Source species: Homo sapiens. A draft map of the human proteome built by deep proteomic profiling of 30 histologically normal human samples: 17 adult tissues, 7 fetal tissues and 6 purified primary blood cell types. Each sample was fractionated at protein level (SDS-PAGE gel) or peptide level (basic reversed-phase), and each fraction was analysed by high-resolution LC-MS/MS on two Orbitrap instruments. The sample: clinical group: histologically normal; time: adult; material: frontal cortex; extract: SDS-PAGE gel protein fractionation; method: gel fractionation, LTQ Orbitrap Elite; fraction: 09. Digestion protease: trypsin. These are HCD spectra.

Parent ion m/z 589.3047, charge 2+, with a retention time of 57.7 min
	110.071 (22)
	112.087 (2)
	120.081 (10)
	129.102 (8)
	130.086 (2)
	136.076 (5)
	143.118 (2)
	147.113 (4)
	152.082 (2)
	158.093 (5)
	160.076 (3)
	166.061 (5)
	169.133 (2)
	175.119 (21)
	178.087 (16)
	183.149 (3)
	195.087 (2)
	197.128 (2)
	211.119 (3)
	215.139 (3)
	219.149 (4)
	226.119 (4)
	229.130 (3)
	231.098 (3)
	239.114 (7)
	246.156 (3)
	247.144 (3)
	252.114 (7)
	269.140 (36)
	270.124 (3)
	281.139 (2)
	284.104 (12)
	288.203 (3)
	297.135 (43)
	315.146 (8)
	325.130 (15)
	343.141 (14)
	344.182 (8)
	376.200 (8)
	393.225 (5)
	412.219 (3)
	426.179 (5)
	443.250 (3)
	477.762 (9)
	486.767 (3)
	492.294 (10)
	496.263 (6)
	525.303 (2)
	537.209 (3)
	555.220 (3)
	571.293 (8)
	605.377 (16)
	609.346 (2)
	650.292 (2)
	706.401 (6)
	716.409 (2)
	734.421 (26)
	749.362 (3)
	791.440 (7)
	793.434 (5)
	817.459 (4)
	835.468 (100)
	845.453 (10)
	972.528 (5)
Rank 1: (ac)-YHTEIVFAR [0.99]
Mods: acetylation on the N-terminus
Precursor error: +1.8 ppm
Intensity explained: 63%
Source protein: Sodium/potassium-transporting ATPase subunit alpha-1 (ATP1A1, P05023)
Precursor neutral mass: 1176.595 Da
Order not fixed by the main ion series: none
Explained peaks: 835.468 is y7 | 734.421 is y6 | 110.071 is H immonium | 175.119 is y1 | 605.377 is y5 | 178.087 is a1 | 325.130 is b2-18 | 343.141 is b2 | 120.081 is F immonium | 492.294 is y4 | 477.762 is y8-18(2+) | 376.200 is y3-17 | 315.146 is a2 | 344.182 is int(TEI) | 239.114 is int(HT) | 972.528 is y8 | 136.076 is Y immonium | 158.093 is y1-17 | 426.179 is b3-18 | 393.225 is y3 | 817.459 is y7-18 | 219.149 is int(VF-28) | 231.098 is int(TE) | 486.767 is y8(2+) | 229.130 is y2-17 | 443.250 is int(TEIV) | 246.156 is y2 | 211.119 is int(HT-28) | 555.220 is b4-18 | 247.144 is int(VF) | 716.409 is y6-18 | 112.087 is R-17 immonium